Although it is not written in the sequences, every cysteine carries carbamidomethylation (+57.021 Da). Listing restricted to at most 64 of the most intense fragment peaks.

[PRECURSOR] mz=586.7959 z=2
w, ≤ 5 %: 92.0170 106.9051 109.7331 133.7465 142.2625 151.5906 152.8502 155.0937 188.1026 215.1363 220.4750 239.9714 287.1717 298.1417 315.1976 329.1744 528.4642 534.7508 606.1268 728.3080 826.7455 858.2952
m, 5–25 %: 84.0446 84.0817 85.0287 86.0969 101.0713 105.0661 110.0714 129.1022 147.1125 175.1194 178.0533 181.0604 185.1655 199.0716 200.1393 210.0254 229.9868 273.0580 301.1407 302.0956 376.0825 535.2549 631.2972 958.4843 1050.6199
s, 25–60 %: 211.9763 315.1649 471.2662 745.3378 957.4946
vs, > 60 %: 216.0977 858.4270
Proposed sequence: SQVLNCPAQR
Probability correct: 0.99
Modifications: only the fixed ones
Formula: C47H81N17O16S
Monoisotopic mass: 1171.5768 Da
Error: +0.4 ppm
Cleavages seen: 6 of 9
Protein's organism: Drosophila melanogaster
Measured neutral mass: 1171.577 Da
Assignments: 216.0977 (b2), 858.4270 (y7), 957.4946 (y8), 745.3378 (y6), 315.1649 (b3), 471.2662 (y4), 631.2972 (y5), 86.0969 (immonium L/I), 175.1194 (y1), 199.0716 (b2-NH3), 101.0713 (immonium Q), 84.0446 (immonium Q-NH3), 188.1026 (a2), 298.1417 (b3-NH3), 728.3080 (y6-NH3), 287.1717 (a3)

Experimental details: The sample is from Drosophila melanogaster. Sample conditions: material: whole adult flies; extract: anti-GFP immunoprecipitate. Proteins were proteolysed with trypsin. Mass spectrometer: Q Exactive.